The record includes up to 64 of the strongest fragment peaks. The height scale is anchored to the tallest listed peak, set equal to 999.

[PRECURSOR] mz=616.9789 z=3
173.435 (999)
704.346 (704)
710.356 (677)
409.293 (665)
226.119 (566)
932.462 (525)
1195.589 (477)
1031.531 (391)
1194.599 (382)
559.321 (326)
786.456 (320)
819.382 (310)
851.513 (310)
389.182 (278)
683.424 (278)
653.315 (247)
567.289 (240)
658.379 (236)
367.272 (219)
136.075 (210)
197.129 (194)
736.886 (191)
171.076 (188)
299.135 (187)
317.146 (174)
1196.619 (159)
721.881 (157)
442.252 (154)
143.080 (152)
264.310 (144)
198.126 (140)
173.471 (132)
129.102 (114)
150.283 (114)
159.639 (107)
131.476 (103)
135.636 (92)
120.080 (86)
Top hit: STQLPQYVLDHYTQR
P(correct): 99%
Calculated mass: 1847.9166 Da; Error: -0.9 ppm; Intensity explained: 41%; Backbone bonds with an ion: 8 of 14; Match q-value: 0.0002; Protein's organism: Mus musculus; Precursor neutral mass: 1847.915 Da
Peak assignments: 136.075 = imm(Y), 171.076 = b2-H2O+, 299.135 = b3-H2O+, 317.146 = b3+, 389.182 = internal PQY, 567.289 = y4+, 653.315 = y10-NH3++, 704.346 = y5+, 710.356 = y11++, 819.382 = y6+, 932.462 = y7+, 1031.531 = y8+, 1194.599 = y9+

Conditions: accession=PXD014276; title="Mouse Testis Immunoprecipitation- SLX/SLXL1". The sample analysed here came from Mus musculus. The proteins underwent trypsin digestion. These are HCD spectra.